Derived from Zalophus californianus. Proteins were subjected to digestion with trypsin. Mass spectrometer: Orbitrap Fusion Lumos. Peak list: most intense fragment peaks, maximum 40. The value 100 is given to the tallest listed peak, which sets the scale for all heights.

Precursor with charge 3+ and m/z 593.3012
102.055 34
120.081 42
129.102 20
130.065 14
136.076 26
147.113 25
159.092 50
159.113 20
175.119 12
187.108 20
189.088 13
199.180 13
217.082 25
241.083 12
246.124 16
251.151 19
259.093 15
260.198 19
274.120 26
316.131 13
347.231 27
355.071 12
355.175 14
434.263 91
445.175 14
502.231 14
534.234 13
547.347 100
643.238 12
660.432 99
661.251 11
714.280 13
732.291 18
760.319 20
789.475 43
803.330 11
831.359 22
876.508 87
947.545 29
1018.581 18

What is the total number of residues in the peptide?
Peptide length = 16 residues.

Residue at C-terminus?
The residue is lysine (K).

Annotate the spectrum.
547.347 y5+ | 660.432 y6+ | 434.263 y4+ | 876.508 y8+ | 159.092 W immonium | 789.475 y7+ | 102.055 E immonium | 947.545 y9+ | 347.231 y3+ | 274.120 SW internal | 217.082 SE internal | 147.113 y1+ | 831.359 b7+ | 129.102 y1-H2O+ | 159.113 a2+ | 760.319 b6+ | 187.108 b2+ | 260.198 y2+ | 1018.581 y10+ | 246.124 SW-CO internal | 259.093 EE internal | 355.175 b3-H2O+ | 445.175 WEE internal | 502.231 b4+ | 316.131 WE internal | 189.088 SE-CO internal | 241.083 EE-H2O internal

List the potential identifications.
VSWEEEAASELLSSLK
Confidence: 99%
Competing matches: -

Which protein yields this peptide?
Apolipoprotein B-100 isoform X1 (APOB, A0A6J2FF83), residues 3950 to 3965.

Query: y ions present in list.
y1, y2, y3, y4, y5, y6, y7, y8, y9 and y10.

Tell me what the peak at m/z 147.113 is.
The annotation at m/z 147.113 is y1+, which stands for the last residue (K), charge 1+.

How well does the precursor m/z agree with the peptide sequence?
Against the calculated m/z of 593.3000, the error is +2.0 ppm.